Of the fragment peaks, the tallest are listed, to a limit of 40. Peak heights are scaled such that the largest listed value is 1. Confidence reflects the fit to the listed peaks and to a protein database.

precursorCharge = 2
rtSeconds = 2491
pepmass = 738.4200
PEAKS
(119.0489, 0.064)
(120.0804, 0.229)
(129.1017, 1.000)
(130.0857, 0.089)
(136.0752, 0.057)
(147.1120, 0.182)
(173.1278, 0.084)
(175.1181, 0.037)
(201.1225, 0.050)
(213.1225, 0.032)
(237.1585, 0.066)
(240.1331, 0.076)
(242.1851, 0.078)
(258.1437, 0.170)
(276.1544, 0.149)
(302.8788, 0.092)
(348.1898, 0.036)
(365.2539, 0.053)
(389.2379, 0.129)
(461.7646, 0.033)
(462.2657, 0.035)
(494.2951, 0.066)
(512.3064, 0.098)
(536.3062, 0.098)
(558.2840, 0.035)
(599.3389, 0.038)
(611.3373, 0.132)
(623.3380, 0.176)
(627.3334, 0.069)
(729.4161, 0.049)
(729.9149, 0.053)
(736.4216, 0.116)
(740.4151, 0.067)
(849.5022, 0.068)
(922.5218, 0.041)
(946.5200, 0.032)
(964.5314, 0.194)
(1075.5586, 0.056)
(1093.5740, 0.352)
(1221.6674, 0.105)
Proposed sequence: [+27.9949]-ILKEDILSFLEK
P(correct): 0.85
Competing matches: something else (prob. 0.15)
Modified residues: formylation on the N-terminus
Formula: C69H114N14O21
Matched intensity: 91%
Backbone bonds with an ion: 10 of 11
Protein: Lipoamide acyltransferase component of branched-chain alpha-keto acid dehydrogenase complex, mitochondrial (Dbt, P53395)
Organism: Mus musculus
Order not fixed by the main ion series: I1-L2
Identified fragments: 120.0804 is imm. F, 129.1017 is y1-H2O, 130.0857 is y1-NH3, 147.1120 is y1, 173.1278 is int LS-CO, 201.1225 is int LS, 237.1585 is b2-H2O, 242.1851 is int LK, 258.1437 is y2-H2O, 276.1544 is y2, 348.1898 is int LSF, 365.2539 is b3-H2O, 389.2379 is y3, 461.7646 is b8-H2O++, 462.2657 is b8-H2O++ 13C, 494.2951 is b4-H2O, 512.3064 is b4, 536.3062 is y4, 599.3389 is a5, 611.3373 is y10++, 623.3380 is y5, 627.3334 is b5, 729.4161 is p-H2O++, 729.9149 is p-H2O++ 13C, 736.4216 is y6, 740.4151 is b6, 849.5022 is y7, 922.5218 is b8-H2O, 946.5200 is y8-H2O, 964.5314 is y8, 1075.5586 is y9-H2O, 1093.5740 is y9, 1221.6674 is y10

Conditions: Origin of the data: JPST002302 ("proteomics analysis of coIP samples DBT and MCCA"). organism=Mus musculus. Sample conditions: genotype: wild type; treatment: anti-DBT antibody pull-down. Proteins were subjected to digestion with trypsin. Instrument and fragmentation method: Q Exactive, HCD.